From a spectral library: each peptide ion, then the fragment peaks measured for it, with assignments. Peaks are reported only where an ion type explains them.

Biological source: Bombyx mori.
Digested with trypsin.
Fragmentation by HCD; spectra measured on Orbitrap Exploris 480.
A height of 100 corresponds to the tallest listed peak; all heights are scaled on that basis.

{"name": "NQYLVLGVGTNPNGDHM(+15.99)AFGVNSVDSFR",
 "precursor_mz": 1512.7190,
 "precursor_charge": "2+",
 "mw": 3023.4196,
 "mz": [226.082, 243.109, 277.155, 322.188, 376.224, 389.146, 406.173, 409.220, 491.262, 502.231, 519.257, 524.246, 590.330, 601.299, 618.326, 623.316, 710.347, 714.385, 731.411, 771.406, 788.432, 824.391, 870.476, 887.502, 923.459, 980.482, 1115.527, 1127.551, 1147.523, 1172.065, 1172.561, 1198.589, 1204.062, 1281.621, 1345.623, 1418.687, 1480.720, 1504.210, 1590.736, 1654.737, 1801.831, 1865.827, 1915.877, 1979.878, 2073.945, 2137.953, 2230.035, 2294.028, 2343.105, 2407.110],
 "relInt": [15, 82, 8, 6, 7, 12, 100, 68, 7, 15, 73, 16, 8, 16, 42, 6, 13, 8, 12, 13, 14, 25, 7, 15, 6, 30, 9, 19, 8, 6, 10, 22, 7, 11, 8, 28, 32, 15, 7, 7, 29, 26, 8, 7, 28, 23, 24, 19, 15, 12],
 "ann": ["b2-NH3", "b2", "YL internal", "y2", "YLV internal", "b3-NH3", "b3", "y3", "a4", "b4-NH3", "b4", "y4", "a5", "b5-NH3", "b5", "y5", "y6", "b6-NH3", "b6", "b7-NH3", "b7", "y7", "b8-NH3", "b8", "y8", "y9", "y22-CH4SO(2+)", "y10", "y22(2+)", "y23-CH4SO(2+)", "y23-CH4SO(2+) isotope", "y11", "y23(2+)", "y12-CH4SO", "y12", "y13-CH4SO", "precursor-CH4SO(2+)", "precursor-NH3(2+)", "y15-CH4SO", "y15", "y17-CH4SO", "y17", "y18-CH4SO", "y18", "y20-CH4SO", "y20", "y22-CH4SO", "y22", "y23-CH4SO", "y23"]}
Confidence in the match: 99%

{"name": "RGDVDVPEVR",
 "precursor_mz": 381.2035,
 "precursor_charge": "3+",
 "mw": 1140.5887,
 "mz": [175.119, 250.645, 257.162, 274.188, 312.131, 313.152, 329.157, 403.230, 428.224, 483.257, 500.284, 526.228, 543.253, 614.322, 642.325],
 "relInt": [44, 24, 6, 31, 3, 4, 20, 21, 13, 5, 55, 6, 100, 3, 4],
 "ann": ["y1", "y4(2+)", "y2-NH3", "y2", "b3-NH3", "b6-NH3(2+)", "b3", "y3", "b4", "y4-NH3", "y4", "b5-NH3", "b5", "a6", "b6"]}
Confidence in the match: 99%

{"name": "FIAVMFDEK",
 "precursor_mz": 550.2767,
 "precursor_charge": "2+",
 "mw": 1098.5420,
 "mz": [120.081, 129.102, 130.086, 147.113, 233.165, 258.145, 261.160, 276.156, 302.152, 332.198, 391.183, 394.144, 538.251, 669.294, 768.364, 839.399],
 "relInt": [100, 24, 9, 19, 63, 10, 22, 12, 6, 7, 11, 8, 12, 16, 8, 36],
 "ann": ["imm. F", "y1-H2O", "y1-NH3", "y1", "a2", "y2-H2O", "b2", "y2", "AVM internal", "b3", "y3", "MFD internal", "y4", "y5", "y6", "y7"]}
Confidence in the match: 99%